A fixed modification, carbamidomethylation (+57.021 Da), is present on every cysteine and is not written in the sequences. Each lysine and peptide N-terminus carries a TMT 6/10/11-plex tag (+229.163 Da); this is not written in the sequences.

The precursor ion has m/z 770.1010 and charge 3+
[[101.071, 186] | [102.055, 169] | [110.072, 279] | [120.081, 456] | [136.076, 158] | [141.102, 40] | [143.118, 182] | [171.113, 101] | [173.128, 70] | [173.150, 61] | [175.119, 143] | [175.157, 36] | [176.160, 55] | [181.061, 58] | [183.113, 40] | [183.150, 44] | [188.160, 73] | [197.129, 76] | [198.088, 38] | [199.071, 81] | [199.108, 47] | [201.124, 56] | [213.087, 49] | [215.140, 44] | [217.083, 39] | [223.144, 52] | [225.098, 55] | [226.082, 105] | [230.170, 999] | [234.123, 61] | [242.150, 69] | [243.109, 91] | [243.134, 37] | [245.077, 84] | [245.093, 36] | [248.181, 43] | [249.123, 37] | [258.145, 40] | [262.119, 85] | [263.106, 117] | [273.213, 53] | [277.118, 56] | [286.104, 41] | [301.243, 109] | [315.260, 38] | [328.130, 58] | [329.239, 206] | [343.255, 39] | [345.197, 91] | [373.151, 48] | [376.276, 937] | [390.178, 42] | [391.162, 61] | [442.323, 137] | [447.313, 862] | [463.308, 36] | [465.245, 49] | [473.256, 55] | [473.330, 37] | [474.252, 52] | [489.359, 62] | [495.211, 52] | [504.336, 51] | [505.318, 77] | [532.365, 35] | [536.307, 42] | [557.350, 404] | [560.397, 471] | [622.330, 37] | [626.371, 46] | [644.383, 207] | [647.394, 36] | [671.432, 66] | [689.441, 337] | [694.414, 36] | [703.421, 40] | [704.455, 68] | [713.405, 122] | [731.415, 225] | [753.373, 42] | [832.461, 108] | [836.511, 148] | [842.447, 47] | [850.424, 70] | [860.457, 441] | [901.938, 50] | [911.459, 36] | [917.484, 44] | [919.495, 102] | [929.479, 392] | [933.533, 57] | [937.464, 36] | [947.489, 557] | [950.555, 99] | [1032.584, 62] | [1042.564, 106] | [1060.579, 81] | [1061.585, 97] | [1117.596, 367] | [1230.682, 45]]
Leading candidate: VLDSSESIGLQNFEIAK
P(correct): 0.99
Lower-ranked matches: nothing close
Precursor error: +3.6 ppm
Matched intensity: 77%
Organism: Mus musculus
Neutral mass: 2307.281 Da
Cleavage: one end was not made by the enzyme
Order not fixed by the main ion series: none
Ions assigned: 230.170 = intact tag, 376.276 = y1, 447.313 = y2, 947.489 = b7, 560.397 = y3, 120.081 = immonium F, 860.457 = b6, 557.350 = b3, 929.479 = b7-18, 1117.596 = b9, 689.441 = y4, 731.415 = b5, 644.383 = b4, 329.239 = b1, 101.071 = immonium Q, 143.118 = internal IG-28, 102.055 = immonium E, 836.511 = y5, 442.323 = b2, 713.405 = b5-18, 301.243 = a1, 832.461 = a6, 1042.564 = b8-18, 919.495 = a7, 171.113 = internal IG, 950.555 = y6, 1061.585 = y7-17, 243.109 = internal QN, 262.119 = internal NF, 1060.579 = b8, 199.071 = internal SE-18, 173.128 = internal SI-28, 242.150 = internal LQ, 671.432 = y4-18, 1032.584 = a8, 234.123 = internal NF-28, 391.162 = internal NFE, 933.533 = y6-17, 201.124 = internal SI, 277.118 = internal FE, 373.151 = internal NFE-18, 842.447 = b6-18, 626.371 = b4-18, 1230.682 = b10, 215.140 = internal EI-28, 390.178 = internal QNF, 183.113 = internal SI-18, 703.421 = a5, 258.145 = internal SIG, 217.083 = internal SE, 243.134 = internal EI, 249.123 = internal FE-28

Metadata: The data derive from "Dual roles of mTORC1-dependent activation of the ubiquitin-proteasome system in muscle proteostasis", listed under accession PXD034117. Species sampled: Mus musculus. Sample details: material: skeletal muscle. Digestion of the proteins employed trypsin. Measured on Q Exactive HF.